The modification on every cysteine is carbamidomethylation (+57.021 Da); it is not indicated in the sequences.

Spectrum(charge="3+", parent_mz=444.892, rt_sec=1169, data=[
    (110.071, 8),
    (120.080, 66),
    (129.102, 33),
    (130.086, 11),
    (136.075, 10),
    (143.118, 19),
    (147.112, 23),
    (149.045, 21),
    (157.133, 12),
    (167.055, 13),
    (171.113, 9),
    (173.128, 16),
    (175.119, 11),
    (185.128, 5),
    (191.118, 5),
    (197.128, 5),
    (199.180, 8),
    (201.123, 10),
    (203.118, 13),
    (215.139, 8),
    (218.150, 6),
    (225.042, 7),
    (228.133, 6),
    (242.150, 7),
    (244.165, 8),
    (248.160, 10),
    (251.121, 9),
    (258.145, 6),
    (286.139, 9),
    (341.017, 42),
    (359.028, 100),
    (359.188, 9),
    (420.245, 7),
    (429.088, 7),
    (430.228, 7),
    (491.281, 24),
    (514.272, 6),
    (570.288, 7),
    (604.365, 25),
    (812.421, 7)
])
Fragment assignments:
  147.112 y(1)
  812.421 y(7)
  129.102 y(1)-18
  130.086 y(1)-17
  258.145 y(2)-18
  251.121 a(2)
  110.071 Imm-H
  120.080 Imm-F
Suggested sequence: FMEIGKDVHEK
Certainty: 60%

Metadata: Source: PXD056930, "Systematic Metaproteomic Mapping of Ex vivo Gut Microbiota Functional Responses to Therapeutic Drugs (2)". The sample: organism: human gut metagenome; material: feces (ex vivo cultured gut microbiota). Proteins were proteolysed with trypsin. Instrument: Orbitrap Exploris 480, HCD.